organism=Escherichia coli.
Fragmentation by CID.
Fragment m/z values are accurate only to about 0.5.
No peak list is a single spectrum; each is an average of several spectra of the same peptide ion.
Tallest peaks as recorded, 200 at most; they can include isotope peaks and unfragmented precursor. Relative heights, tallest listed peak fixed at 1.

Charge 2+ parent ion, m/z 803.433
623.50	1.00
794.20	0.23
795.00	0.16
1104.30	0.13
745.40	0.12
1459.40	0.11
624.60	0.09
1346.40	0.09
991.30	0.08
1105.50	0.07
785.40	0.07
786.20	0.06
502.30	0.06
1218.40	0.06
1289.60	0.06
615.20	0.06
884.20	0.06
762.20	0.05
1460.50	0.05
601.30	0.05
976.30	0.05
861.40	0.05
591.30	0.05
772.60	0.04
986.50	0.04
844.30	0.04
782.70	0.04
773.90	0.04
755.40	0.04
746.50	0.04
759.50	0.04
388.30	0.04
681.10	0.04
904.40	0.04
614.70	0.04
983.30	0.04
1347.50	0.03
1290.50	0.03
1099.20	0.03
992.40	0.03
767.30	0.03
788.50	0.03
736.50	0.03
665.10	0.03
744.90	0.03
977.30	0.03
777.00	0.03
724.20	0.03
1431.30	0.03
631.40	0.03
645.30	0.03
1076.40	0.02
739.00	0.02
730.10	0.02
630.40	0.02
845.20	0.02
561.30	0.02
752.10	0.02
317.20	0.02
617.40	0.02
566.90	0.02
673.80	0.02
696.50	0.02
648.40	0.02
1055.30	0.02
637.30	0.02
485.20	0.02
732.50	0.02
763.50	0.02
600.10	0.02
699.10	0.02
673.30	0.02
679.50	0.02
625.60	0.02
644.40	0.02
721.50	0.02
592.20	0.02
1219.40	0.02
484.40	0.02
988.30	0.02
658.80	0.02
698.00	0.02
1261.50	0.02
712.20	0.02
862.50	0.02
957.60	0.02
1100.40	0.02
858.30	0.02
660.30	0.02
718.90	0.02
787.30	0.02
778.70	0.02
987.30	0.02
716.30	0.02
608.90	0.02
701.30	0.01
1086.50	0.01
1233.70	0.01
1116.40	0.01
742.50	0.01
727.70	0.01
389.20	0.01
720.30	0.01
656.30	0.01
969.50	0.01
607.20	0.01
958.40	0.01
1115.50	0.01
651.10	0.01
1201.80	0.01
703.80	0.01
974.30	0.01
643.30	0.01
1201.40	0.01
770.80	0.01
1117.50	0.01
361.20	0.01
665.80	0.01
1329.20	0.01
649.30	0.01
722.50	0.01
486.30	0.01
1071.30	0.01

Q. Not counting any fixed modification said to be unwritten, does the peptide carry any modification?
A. The answer is no.

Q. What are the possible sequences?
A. SASDIRDVFINAGIK (confident)

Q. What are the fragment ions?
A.
m/z 317.20: y3
m/z 502.30: y5
m/z 615.20: y6
m/z 762.20: y7
m/z 861.40: y8
m/z 976.30: y9
m/z 623.50: y11++
m/z 991.30: b9
m/z 1104.30: b10
m/z 1218.40: b11
m/z 1289.60: b12
m/z 1346.40: b13
m/z 1459.40: b14
m/z 745.40: b7 or y7-NH3
m/z 794.20: p-H2O++
m/z 862.50: y8 isotope
m/z 977.30: y9 isotope
m/z 992.40: b9 isotope
m/z 1105.50: b10 isotope
m/z 1219.40: b11 isotope
m/z 1290.50: b12 isotope
m/z 1347.50: b13 isotope
m/z 1460.50: b14 isotope

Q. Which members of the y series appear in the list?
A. y3, y5, y6, y7, y8, y9 and y11.

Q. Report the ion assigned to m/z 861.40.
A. m/z 861.40 = y8; the last 8 residues (VFINAGIK), charge 1+.

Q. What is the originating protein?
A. Thiol:disulfide interchange protein DsbA (dsbA, P0AEG4), residues 123 to 137.